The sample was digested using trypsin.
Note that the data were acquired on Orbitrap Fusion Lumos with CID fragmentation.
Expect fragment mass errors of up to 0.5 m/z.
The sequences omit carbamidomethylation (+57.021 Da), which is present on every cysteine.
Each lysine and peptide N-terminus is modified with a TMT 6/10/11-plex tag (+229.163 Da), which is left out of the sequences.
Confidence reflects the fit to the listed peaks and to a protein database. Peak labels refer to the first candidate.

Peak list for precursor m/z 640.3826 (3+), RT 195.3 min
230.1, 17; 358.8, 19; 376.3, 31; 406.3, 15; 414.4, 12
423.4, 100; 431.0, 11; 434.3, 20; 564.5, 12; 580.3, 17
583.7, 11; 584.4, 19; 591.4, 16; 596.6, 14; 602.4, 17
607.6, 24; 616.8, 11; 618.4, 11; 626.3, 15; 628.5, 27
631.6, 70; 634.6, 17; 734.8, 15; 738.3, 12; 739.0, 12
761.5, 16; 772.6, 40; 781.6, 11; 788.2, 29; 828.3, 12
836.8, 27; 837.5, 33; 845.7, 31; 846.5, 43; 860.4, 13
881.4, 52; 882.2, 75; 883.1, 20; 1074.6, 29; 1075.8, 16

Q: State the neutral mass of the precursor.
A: 1918.126 Da, found by subtracting 1.00728 from the m/z and multiplying the difference by 3.

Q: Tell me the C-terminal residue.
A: It is lysine (K).

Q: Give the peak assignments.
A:
423.4 → y5++
772.6 → b12++
845.7 → y5
376.3 → y1
788.2 → y12++
1074.6 → b8
628.5 → y3-NH3
358.8 → y4++
634.6 → precursor-H2O+++
580.3 → y8++
602.4 → b9++
761.5 → b5
591.4 → b3
1075.8 → b8 isotope
860.4 → b6
431.0 → b6++

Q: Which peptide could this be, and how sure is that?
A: DVFGIVVDEAIRK
How sure: 99%

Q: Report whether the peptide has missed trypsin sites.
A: The chain stayed uncut after R12, which makes 1.